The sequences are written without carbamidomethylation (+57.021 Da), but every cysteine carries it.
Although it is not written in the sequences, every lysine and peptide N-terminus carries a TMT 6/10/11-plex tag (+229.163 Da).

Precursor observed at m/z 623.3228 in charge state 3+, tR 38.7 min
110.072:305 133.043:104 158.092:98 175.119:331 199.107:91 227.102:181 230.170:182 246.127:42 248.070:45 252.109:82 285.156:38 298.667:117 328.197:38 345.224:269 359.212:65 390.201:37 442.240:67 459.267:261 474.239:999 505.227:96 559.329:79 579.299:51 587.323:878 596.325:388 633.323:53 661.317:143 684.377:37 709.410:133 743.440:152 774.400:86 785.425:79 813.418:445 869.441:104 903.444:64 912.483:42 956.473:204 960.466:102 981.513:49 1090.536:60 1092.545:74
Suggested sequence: EDIPEVSCIHNGLR - 0.99
PTMs: only the fixed ones
Bonds covered: 12 of 13
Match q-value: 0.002
From protein: Collagen alpha-1(I) chain (Col1a1, P11087)
Taxon: Mus musculus
Precursor neutral mass: 1866.947 Da
Cleavage: one end was not made by the enzyme
Order not shown by the fragments: G12-L13
Assignments: H immonium at 110.072, C(cam) immonium at 133.043, y1-NH3+ at 158.092, y1+ at 175.119, int(PE-CO) at 199.107, int(PE) at 227.102, intact tag at 230.170, int(SC) at 248.070, int(HN) at 252.109, int(NGL) at 285.156, y5++ at 298.667, y3-NH3+ at 328.197, y3+ at 345.224, b1+ at 359.212, y4-NH3+ at 442.240, y4+ at 459.267, b2+ at 474.239, a3+ at 559.329, y5-NH3+ at 579.299, b3+ at 587.323, y5+ at 596.325, b4+ at 684.377, y6+ at 709.410, a5+ at 785.425, b5+ at 813.418, y7+ at 869.441, b6+ at 912.483, y8+ at 956.473, b7-H2O+ at 981.513

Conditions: The sample analysed here came from Mus musculus. Sample conditions: strain: C57BL/6 background; material: tibialis anterior muscle; health: mixed: healthy and Duchenne muscular dystrophy models; multiplexed genotypes: wild type, mdx, mdx52 (3 mice each); fraction: IEF fraction 57. Protease: trypsin. Run on Q Exactive, fragmented with HCD.